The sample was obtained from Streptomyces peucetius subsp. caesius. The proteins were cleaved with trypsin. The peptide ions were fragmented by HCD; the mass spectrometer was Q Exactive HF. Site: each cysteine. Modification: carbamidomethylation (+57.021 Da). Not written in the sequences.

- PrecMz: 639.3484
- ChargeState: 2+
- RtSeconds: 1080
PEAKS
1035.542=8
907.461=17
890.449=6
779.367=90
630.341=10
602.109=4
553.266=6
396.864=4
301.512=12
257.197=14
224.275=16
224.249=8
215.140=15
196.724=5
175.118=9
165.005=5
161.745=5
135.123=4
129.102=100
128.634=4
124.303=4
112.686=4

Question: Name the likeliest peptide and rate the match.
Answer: EIKKPEYNTR
Certainty: firm

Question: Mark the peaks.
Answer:
175.12 → y1
215.14 → a2
257.20 → int. KK
553.27 → y4
630.34 → p-H2O 2+
779.37 → y6
907.46 → y7

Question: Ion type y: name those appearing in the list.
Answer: y1, y4, y6 and y7.